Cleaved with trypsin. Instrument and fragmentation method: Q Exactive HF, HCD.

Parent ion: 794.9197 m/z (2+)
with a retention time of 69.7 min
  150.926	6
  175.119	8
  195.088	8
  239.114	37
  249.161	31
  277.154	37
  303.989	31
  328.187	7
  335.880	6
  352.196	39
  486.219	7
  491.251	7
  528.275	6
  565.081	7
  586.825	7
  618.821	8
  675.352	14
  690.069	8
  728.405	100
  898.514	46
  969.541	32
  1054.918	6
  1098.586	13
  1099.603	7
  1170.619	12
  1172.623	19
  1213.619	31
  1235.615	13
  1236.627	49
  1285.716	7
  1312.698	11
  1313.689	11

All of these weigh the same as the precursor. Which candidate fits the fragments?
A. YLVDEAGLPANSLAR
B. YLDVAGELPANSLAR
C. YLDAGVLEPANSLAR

A, peptide YLVDEAGLPANSLAR. Compare the matched b and y ions: 9 for A, 6 for B and 4 for C.

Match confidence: 99%
Assigned peaks: {"175.12": "y1 +R", "728.41": "y7", "898.51": "y9 +GL", "969.54": "y10 +A", "1098.59": "y11 +E", "1213.62": "y12 +D", "1312.70": "y13 +V", "277.15": "b2 +YL", "491.25": "b4 +VD", "249.16": "a2", "328.19": "LVD internal"}